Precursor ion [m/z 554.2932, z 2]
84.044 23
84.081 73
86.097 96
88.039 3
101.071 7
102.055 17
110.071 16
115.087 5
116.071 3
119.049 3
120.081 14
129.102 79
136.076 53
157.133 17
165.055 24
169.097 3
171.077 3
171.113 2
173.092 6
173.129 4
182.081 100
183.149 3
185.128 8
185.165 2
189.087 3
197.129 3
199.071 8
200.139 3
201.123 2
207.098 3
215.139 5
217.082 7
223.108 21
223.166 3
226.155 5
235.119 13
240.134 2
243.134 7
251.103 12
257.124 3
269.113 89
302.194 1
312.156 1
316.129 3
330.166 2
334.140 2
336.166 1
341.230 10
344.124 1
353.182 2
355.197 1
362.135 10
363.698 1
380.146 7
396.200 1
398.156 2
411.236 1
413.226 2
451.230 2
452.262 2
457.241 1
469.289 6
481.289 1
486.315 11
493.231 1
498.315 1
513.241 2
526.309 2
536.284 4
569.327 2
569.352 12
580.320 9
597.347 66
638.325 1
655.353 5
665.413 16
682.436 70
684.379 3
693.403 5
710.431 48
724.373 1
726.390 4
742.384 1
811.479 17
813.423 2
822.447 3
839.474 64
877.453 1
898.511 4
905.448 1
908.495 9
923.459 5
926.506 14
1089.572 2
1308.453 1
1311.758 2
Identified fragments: y1 +Y (182.081) | y2 +S (269.113) | y3 +E (398.156) | y7 (923.459) | b2 +AI (185.128) | b3 +R (341.230) | b4 +Q (469.289) | b5 +Q (597.347) | b6 +I (710.431) | b7 +E (839.474) | b8 +S (926.506) | y2-H2O (251.103) | y3-H2O (380.146) | y4-H2O (493.231) | y7-H2O (905.448) | b4-NH3 (452.262) | b5-NH3 (580.320) | b6-NH3 (693.403) | b7-NH3 (822.447) | b7-H2O++ (411.236) | b8-H2O (908.495) | a2 (157.133) | a5 (569.352) | a6 (682.436) | a7 (811.479) | a8 (898.511) | int. ES-CO (189.087) | int. ES-H2O (199.071) | int. IE-CO (215.139) | int. ES (217.082) | int. IE (243.134) | int. QQ (257.124) | int. IES-H2O (312.156) | int. IES (330.166) | int. RQQ (413.226) | int. IRQQ (526.309) | imm. E-H2O (84.044) | imm. L/I (86.097) | imm. Q (101.071) | imm. E (102.055) | imm. Y (136.076)
Plausible peptides:
1. AIRQQIESY [confident, 99%]
PTMs: none | Elemental formula: C48H78N14O16 | Precursor mass error: -0.2 ppm | Intensity explained: 68% | Cleavages seen: 7 of 8

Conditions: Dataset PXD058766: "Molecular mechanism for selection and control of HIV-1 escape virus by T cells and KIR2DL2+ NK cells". Species in the dataset: Homo sapiens and Human immunodeficiency virus 1. Sample conditions: strain: CD4.221-C*12:02; material: B lymphoblastoid cells; treatment: HIV-1 NL4-3 PolV472A infection; genotype: virus Pol V472A mutant; time: 3 days post infection; extract: HLA class I peptides (W6/32 immunoprecipitation); fraction: even fraction pool. Measurement was carried out with no protease digestion. Data were collected on Q Exactive HF.